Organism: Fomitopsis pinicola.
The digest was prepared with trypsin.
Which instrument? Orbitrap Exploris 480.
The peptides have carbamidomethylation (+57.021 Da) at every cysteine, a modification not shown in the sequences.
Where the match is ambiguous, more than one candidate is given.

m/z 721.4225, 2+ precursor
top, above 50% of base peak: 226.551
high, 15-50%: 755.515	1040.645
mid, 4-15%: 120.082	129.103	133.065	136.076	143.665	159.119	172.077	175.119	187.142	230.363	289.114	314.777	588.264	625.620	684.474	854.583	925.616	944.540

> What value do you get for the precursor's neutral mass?
By the relation M = (m/z − 1.00728) × 2, M is 1440.830 Da.

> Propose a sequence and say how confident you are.
GSSGIDAVAILAVLR 99%

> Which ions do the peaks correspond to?
  175.119 y1
  684.474 y6
  755.515 y7
  854.583 y8
  925.616 y9
  1040.645 y10
  289.114 b4
  588.264 b7

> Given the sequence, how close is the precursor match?
The calculated m/z comes out at 721.4223, for an error of +0.3 ppm.

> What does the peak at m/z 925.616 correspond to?
The identity of the m/z 925.616 peak is y9: the last 9 residues (AVAILAVLR), charge 1+.

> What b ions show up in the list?
b4 and b7.